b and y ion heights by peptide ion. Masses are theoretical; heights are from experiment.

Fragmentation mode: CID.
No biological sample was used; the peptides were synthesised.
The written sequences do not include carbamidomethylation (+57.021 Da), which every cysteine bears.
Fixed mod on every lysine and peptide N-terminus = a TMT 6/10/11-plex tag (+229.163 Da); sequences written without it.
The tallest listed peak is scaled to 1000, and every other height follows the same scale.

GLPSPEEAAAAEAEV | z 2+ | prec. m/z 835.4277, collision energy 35
318.166 / 95 y3
400.276 / 524 b2
447.209 / 143 y4
518.246 / 286 y5
584.361 / 381 b4
589.283 / 333 y6
660.320 / 191 y7
681.413 / 143 b5
731.357 / 191 y8
810.456 / 143 b6
939.498 / 143 b7
1010.536 / 286 b8
1081.573 / 762 b9
1086.495 / 143 y11
1152.610 / 905 b10
1173.527 / 95 y12
1223.647 / 1000 b11
1270.580 / 143 y13
1352.690 / 381 b12
1423.727 / 48 b13

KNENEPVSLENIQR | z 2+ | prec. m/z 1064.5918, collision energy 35
416.262 / 19 y3
528.296 / 13 y9^2+
530.305 / 427 y4
587.428 / 204 b1
635.364 / 57 b7^2+
659.347 / 96 y5
678.880 / 38 b8^2+
701.471 / 210 b2
735.422 / 38 b9^2+
772.431 / 102 y6
799.943 / 89 b10^2+
830.514 / 338 b3
856.965 / 357 b11^2+
859.463 / 268 y7
913.507 / 210 b12^2+
944.557 / 369 b4
958.532 / 51 y8
977.536 / 344 b13^2+
1055.584 / 1000 y9
1073.599 / 637 b5
1170.652 / 38 b6
1184.627 / 153 y10
1269.720 / 268 b7
1298.670 / 382 y11
1356.752 / 70 b8
1427.713 / 134 y12
1469.836 / 96 b9
1541.755 / 376 y13
1598.879 / 388 b10
1712.922 / 76 b11
1826.006 / 70 b12
1954.065 / 242 b13

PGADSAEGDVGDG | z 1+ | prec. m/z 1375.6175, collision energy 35
455.282 / 40 b3
570.308 / 380 b4
657.341 / 80 b5
728.378 / 100 b6
857.420 / 260 b7
914.442 / 70 b8
1029.469 / 1000 b9
1128.537 / 300 b10
1185.558 / 80 b11
1300.585 / 860 b12